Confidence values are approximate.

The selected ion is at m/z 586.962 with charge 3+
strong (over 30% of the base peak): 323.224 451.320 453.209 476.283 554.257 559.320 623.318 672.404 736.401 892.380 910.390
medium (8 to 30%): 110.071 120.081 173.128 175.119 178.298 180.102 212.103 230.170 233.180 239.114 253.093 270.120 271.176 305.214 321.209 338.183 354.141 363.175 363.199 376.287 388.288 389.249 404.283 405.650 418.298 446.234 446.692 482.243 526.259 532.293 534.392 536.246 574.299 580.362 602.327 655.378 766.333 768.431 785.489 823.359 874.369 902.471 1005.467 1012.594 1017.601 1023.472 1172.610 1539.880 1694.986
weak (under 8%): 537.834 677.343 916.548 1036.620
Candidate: VTHDTPDGSILM[+15.9949]STRL (confident)
PTMs: oxidation on M12 | Elemental formula: C73H123N21O27S | Backbone bonds with an ion: 10 of 15 | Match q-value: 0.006 | Taxon: Mus musculus | Measured neutral mass: 1757.864 Da
Ion assignments:
110.07 → H immonium
173.13 → a2
239.11 → int(TH)
253.09 → int(HD)
271.18 → y2-NH3
338.18 → b3
354.14 → int(THD)
389.25 → y3
446.69 → b9-H2O^2+
453.21 → b4
476.28 → y4
526.26 → a5
536.25 → b5-H2O
554.26 → b5
559.32 → y5-CH4SO
623.32 → y5
672.40 → y6-CH4SO
736.40 → y6
766.33 → b7
785.49 → y7-CH4SO
823.36 → b8
892.38 → b9-H2O
910.39 → b9
1005.47 → b10-H2O
1023.47 → b10

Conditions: The sample is from Mus musculus. Recorded for this sample: strain: C57BL/6J; genotype: wild type; mixed in run: ages 6, 15, 24 and 30 months. Proteins were digested with trypsin. Spectra from Orbitrap Fusion Lumos.